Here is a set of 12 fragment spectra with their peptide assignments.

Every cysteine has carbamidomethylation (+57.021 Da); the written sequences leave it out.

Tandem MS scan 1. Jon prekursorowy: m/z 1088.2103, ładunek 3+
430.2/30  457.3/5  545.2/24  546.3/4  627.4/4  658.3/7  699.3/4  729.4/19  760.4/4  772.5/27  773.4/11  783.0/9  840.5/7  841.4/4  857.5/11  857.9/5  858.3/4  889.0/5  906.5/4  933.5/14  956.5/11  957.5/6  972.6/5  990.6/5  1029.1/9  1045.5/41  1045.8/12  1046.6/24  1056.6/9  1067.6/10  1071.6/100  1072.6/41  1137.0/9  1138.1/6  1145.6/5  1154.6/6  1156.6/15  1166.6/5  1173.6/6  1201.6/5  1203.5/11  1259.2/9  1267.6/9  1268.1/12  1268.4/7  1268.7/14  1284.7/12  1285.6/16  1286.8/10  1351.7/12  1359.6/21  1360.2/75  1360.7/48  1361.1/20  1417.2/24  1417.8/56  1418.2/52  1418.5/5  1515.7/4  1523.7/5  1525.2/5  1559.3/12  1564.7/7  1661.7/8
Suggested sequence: TLSMDLRSTLAEDDIGFIQAEVQALDPDAK - 0.99
Matched intensity: 33%; Backbone bonds with an ion: 12 of 29; Measured neutral mass: 3261.609 Da
Matched peaks:
- 1360.2: b25^2
- 430.2: y4
- 545.2: y5
- 1417.2: b26^2
- 729.4: y7
- 1156.6: y11
- 933.5: b17^2
- 1284.7: y12
- 1203.5: b22^2
- 956.5: y9
- 857.5: y8
- 1067.6: y10-H2O
- 1267.6: b23^2 or y12-NH3
- 1661.7: b15
- 658.3: y6
- 840.5: y8-NH3
- 957.5: y9 iso1
- 1154.6: b21^2
- 1525.2: y28^2
- 857.9: y16^2
- 699.3: y13^2
- 841.4: y8-NH3 iso1
- 1515.7: y28-H2O^2
- 546.3: y5 iso1

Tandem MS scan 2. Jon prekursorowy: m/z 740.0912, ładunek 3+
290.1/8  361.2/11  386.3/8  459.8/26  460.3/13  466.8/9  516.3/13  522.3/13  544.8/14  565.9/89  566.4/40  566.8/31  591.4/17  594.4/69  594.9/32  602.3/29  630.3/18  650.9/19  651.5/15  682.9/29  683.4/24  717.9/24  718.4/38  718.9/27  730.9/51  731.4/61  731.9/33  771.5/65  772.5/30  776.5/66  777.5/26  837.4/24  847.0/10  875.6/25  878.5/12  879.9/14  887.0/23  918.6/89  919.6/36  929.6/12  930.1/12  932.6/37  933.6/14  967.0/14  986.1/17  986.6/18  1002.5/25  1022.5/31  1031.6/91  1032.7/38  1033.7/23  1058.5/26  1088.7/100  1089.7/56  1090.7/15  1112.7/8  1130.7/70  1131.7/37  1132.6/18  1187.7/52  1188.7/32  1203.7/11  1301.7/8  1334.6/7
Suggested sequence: RPIGSFLFLGPTGVGKTELTK - 0.99
Matched intensity: 58%; Backbone bonds with an ion: 10 of 20; Measured neutral mass: 2217.252 Da
Matched peaks:
- 1088.7: b10
- 1031.6: b9 or y20^2
- 565.9: y11^2
- 918.6: b8
- 1130.7: y11
- 594.4: y12^2
- 776.5: y7
- 771.5: b7
- 1089.7: b10 iso1
- 1187.7: y12
- 1131.7: y11 iso1
- 932.6: y9
- 919.6: b8 iso1
- 1188.7: y12 iso1
- 772.5: b7 iso1
- 777.5: y7 iso1
- 459.8: b8^2
- 875.6: y8
- 650.9: y13^2
- 986.1: b19^2
- 591.4: y5
- 933.6: y9 iso1
- 544.8: b10^2
- 516.3: b9^2
- 929.6: b18^2
- 361.2: y3
- 466.8: y9^2
- 1112.7: y11-H2O
- 386.3: b7^2

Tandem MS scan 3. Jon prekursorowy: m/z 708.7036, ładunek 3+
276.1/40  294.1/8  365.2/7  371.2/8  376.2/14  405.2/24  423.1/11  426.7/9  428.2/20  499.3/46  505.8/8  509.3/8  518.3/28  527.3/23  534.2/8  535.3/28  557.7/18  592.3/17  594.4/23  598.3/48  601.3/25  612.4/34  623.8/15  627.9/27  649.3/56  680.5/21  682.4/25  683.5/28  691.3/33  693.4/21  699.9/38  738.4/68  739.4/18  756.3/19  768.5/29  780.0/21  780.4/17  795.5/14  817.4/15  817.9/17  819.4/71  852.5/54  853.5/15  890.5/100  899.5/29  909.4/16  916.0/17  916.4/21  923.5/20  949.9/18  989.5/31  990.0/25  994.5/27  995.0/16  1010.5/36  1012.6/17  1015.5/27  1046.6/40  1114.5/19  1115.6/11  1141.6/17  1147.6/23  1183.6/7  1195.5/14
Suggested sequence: LLDIDWSTAVSANPYLAFK - 0.99
Matched intensity: 35%; Backbone bonds with an ion: 10 of 18; Measured neutral mass: 2123.089 Da
Matched peaks:
- 738.4: y6
- 852.5: y7
- 499.3: b9-H2O^2
- 276.1: y2-H2O
- 1010.5: y9
- 989.5: b18^2
- 627.9: b12-H2O^2
- 1015.5: b9
- 601.3: b11^2
- 923.5: y8
- 756.3: b6
- 1114.5: b10
- 557.7: b10^2
- 739.4: y6 iso1
- 949.9: y17^2
- 916.0: b17^2
- 592.3: b11-H2O^2
- 853.5: y7 iso1
- 1115.6: b10 iso1
- 294.1: y2
- 505.8: y9^2
- 365.2: y3
- 1183.6: b11-H2O

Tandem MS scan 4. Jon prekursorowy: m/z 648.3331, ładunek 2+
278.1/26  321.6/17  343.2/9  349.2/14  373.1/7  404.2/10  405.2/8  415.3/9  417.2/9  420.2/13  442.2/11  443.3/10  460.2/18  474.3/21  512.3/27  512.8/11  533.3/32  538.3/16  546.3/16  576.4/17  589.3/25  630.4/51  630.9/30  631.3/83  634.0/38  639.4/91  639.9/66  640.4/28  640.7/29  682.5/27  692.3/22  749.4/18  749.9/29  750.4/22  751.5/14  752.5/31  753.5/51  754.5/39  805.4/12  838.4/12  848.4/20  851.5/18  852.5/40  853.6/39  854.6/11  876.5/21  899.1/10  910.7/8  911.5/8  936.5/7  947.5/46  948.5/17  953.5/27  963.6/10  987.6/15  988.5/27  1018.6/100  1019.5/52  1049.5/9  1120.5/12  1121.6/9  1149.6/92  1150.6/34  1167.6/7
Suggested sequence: TGAIDYTLQSAR - 0.90
Matched intensity: 10%; Backbone bonds with an ion: 3 of 11; Measured neutral mass: 1294.652 Da
Matched peaks:
- 639.4: p-H2O^2
- 953.5: y8
- 838.4: y7
- 1120.5: y10-NH3
- 963.6: b9
- 343.2: b4
- 936.5: y8-NH3

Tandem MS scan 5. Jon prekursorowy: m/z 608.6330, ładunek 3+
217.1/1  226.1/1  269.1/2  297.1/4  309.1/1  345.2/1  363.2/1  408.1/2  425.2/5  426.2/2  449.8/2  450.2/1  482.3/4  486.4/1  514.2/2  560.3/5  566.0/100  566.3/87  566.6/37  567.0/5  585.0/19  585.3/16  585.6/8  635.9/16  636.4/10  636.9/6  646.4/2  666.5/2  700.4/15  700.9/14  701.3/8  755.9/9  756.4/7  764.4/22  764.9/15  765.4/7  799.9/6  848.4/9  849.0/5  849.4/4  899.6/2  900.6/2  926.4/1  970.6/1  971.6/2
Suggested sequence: AGPAQEGWEMTLAHLGR - 0.99
Matched intensity: 44%; Backbone bonds with an ion: 9 of 16; Measured neutral mass: 1822.877 Da
Matched peaks:
- 566.0: y15^3
- 764.4: y13^2
- 585.0: y16^3
- 635.9: y11^2
- 700.4: y12^2
- 848.4: y15^2
- 799.9: y14^2
- 425.2: b5
- 297.1: b4
- 482.3: y4
- 666.5: y6
- 269.1: a4
- 426.2: b5 iso1
- 926.4: b9

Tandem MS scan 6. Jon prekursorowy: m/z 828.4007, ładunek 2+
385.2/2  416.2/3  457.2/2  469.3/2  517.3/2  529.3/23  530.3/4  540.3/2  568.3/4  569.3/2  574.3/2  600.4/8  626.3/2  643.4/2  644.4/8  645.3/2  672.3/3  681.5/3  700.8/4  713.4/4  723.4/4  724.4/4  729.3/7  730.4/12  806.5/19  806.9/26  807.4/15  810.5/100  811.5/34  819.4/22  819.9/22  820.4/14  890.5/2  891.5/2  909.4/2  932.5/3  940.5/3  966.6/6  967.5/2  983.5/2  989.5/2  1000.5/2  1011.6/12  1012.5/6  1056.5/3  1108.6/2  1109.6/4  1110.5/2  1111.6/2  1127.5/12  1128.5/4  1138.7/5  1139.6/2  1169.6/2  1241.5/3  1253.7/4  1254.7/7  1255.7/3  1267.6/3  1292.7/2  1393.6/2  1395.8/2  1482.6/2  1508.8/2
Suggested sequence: EMAADGDGVPLAPAVDK - 0.99
Matched intensity: 54%; Backbone bonds with an ion: 7 of 16; Measured neutral mass: 1654.787 Da
Matched peaks:
- 810.5: y8
- 811.5: y8 iso1
- 529.3: y5
- 819.4: p-H2O^2
- 1127.5: b12
- 600.4: y6
- 729.3: b8-H2O
- 966.6: y10
- 1138.7: y12
- 1253.7: y13
- 530.3: y5 iso1
- 713.4: y7
- 1128.5: b12 iso1
- 1109.6: b12-H2O
- 1056.5: b11
- 672.3: b7-H2O
- 1267.6: a14
- 891.5: y9-H2O
- 385.2: b4-H2O
- 1508.8: y16-H2O
- 967.5: y10 iso1
- 1139.6: y12 iso1

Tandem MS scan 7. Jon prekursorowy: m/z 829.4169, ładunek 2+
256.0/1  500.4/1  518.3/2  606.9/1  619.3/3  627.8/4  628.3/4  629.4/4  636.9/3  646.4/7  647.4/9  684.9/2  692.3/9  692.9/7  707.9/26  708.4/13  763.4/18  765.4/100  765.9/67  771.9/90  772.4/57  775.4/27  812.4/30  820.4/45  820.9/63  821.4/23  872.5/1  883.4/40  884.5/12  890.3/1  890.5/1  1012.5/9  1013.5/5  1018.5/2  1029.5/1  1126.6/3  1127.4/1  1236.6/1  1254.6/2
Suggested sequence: DASLPRQDENTRQK - 0.99
Matched intensity: 38%; Backbone bonds with an ion: 7 of 13; Measured neutral mass: 1656.819 Da
Matched peaks:
- 771.9: y13^2
- 820.4: p-H2O^2
- 883.4: b8
- 775.4: y6
- 884.5: b8 iso1
- 692.3: b12^2
- 1012.5: b9
- 692.9: y11^2
- 646.4: y5
- 1013.5: b9 iso1
- 628.3: y5-H2O
- 1126.6: b10
- 1254.6: y10-NH3
- 1018.5: y8
- 1127.4: b10 iso1
- 872.5: y7-H2O

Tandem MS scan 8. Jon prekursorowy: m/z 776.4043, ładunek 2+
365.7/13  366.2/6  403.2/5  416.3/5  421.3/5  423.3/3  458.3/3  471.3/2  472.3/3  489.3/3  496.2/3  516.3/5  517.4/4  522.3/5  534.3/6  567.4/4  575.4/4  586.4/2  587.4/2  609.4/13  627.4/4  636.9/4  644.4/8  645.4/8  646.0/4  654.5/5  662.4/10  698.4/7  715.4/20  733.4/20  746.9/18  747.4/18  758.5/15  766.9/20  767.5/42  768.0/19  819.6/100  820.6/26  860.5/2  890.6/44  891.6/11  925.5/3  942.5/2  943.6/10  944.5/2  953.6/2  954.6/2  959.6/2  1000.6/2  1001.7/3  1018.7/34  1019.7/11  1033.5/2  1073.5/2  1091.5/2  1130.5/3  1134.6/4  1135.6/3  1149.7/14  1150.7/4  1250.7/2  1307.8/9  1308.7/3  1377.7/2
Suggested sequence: LMGTMQAPISTFVR - 0.99
Matched intensity: 69%; Backbone bonds with an ion: 9 of 13; Measured neutral mass: 1550.794 Da
Matched peaks:
- 819.6: y7
- 890.6: y8
- 767.5: p-H2O^2
- 1018.7: y9
- 820.6: y7 iso1
- 715.4: b7-H2O
- 733.4: b7
- 1149.7: y10
- 609.4: y5
- 891.6: y8 iso1
- 1019.7: y9 iso1
- 662.4: b6
- 943.6: b9
- 1307.8: y12
- 645.4: b6-NH3
- 644.4: b6-H2O
- 534.3: b5
- 421.3: y3
- 516.3: b5-H2O
- 403.2: b4
- 522.3: y4
- 654.5: y12^2
- 1150.7: y10 iso1
- 575.4: y10^2
- 1308.7: y12 iso1
- 1001.7: y9-NH3
- 925.5: b9-H2O
- 944.5: b9 iso1
- 1377.7: b13
- 1000.6: y9-H2O

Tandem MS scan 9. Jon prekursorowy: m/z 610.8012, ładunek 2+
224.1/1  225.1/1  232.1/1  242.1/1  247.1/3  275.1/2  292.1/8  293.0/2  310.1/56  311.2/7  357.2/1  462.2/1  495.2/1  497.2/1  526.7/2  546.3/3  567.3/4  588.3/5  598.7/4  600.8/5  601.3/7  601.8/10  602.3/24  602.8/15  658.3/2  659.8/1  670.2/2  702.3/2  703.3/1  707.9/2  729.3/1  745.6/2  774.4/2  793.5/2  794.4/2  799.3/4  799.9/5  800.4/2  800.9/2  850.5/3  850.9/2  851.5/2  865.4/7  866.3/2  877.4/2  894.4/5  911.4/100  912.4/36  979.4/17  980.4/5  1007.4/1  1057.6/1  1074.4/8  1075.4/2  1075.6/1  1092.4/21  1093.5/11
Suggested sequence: KLNYNYDYK - 0.99
Matched intensity: 71%; Backbone bonds with an ion: 6 of 8; Measured neutral mass: 1219.588 Da
Matched peaks:
- 911.4: b7
- 310.1: y2
- 912.4: b7 iso1
- 1092.4: y8
- 979.4: y7
- 602.8: p-NH3^2
- 1093.5: y8 iso1
- 601.8: p-H2O^2
- 292.1: y2-H2O
- 865.4: y6
- 980.4: y7 iso1
- 894.4: b7-NH3
- 588.3: y4
- 702.3: y5
- 866.3: y6 iso1
- 703.3: y5 iso1

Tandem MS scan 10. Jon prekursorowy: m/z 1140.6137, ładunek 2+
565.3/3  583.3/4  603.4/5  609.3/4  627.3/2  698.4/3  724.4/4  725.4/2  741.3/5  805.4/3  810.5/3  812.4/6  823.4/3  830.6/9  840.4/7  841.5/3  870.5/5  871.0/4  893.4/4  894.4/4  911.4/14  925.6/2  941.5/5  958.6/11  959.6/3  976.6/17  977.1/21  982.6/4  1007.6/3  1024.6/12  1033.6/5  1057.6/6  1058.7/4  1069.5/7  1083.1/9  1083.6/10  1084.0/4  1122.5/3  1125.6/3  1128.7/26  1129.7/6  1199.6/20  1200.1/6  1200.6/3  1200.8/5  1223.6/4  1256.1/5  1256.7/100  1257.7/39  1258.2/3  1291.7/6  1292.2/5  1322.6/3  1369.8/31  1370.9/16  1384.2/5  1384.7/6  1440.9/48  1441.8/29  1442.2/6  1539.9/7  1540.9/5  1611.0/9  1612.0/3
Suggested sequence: DVNPDEAVAIGAAVQGAVLSGAKK - 0.99
Matched intensity: 78%; Backbone bonds with an ion: 15 of 23; Measured neutral mass: 2279.213 Da
Matched peaks:
- 1256.7: y14
- 1440.9: y16
- 1257.7: y14 iso1
- 1369.8: y15
- 1441.8: y16 iso1
- 1128.7: y12
- 1199.6: y13
- 976.6: y21^2
- 1370.9: y15 iso1
- 911.4: b9
- 1024.6: b10
- 958.6: y10
- 830.6: y9
- 1083.1: y23^2
- 1611.0: y18
- 840.4: b8
- 1539.9: y17
- 1129.7: y12 iso1
- 1057.6: y11
- 941.5: y10-NH3
- 1033.6: y22^2
- 741.3: b7
- 1540.9: y17 iso1
- 870.5: y19^2
- 603.4: y6
- 724.4: b7-NH3
- 893.4: b9-H2O
- 1058.7: y11 iso1
- 1223.6: b13
- 959.6: y10 iso1
- 1007.6: b10-NH3
- 823.4: b8-NH3
- 1322.6: b14
- 1612.0: y18 iso1
- 841.5: b8 iso1
- 725.4: b7-NH3 iso1

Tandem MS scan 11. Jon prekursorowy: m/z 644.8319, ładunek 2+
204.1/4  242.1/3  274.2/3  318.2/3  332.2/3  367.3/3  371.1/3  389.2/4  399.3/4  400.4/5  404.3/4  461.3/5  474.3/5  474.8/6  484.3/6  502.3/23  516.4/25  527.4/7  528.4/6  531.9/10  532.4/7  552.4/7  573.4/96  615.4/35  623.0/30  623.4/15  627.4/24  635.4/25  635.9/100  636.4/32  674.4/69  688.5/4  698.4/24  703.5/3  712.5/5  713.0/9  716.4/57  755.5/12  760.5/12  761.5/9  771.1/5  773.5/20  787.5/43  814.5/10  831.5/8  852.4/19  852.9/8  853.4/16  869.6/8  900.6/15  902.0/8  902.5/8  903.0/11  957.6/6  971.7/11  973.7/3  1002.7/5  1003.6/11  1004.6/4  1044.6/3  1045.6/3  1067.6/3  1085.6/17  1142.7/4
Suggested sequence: GEMALLTGPSGAGK - 0.99
Matched intensity: 62%; Backbone bonds with an ion: 9 of 13; Measured neutral mass: 1287.649 Da
Matched peaks:
- 635.9: p-H2O^2
- 573.4: y7
- 674.4: y8
- 716.4: b7
- 787.5: y9
- 615.4: b6
- 516.4: y6
- 698.4: b7-H2O
- 502.3: b5
- 773.5: b8
- 1085.6: b12
- 900.6: y10
- 755.5: b8-H2O
- 971.7: y11
- 957.6: b10
- 484.3: b5-H2O
- 474.3: a5
- 1142.7: b13
- 389.2: b4
- 204.1: y2
- 688.5: a7
- 318.2: b3
- 1067.6: b12-H2O
- 332.2: y4
- 371.1: b4-H2O

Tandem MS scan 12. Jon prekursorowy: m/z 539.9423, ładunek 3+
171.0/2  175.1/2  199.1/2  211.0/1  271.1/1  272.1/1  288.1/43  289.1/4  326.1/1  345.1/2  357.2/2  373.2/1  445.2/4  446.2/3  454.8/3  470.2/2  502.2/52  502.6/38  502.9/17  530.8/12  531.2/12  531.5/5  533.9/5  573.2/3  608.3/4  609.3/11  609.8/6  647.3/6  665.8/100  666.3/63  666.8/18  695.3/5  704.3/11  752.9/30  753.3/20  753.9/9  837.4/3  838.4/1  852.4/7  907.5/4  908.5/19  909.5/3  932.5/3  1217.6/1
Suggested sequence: IPDFNTRHFSDIR - 0.99
Matched intensity: 49%; Backbone bonds with an ion: 7 of 12; Measured neutral mass: 1616.805 Da
Matched peaks:
- 665.8: b11^2
- 502.2: y12^3
- 288.1: y2
- 752.9: y12^2
- 704.3: y11^2
- 647.3: y10^2
- 695.3: y11-H2O^2
- 533.9: p-H2O^3
- 445.2: a4
- 608.3: b10^2
- 573.2: y9^2
- 470.2: y11^3
- 175.1: y1

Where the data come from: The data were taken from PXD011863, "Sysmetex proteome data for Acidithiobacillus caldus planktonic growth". The sample was obtained from Acidithiobacillus caldus. Peptides were generated by digestion with trypsin. The instrument in this experiment was LTQ Orbitrap Elite. Expect fragment mass errors of up to 0.5 m/z.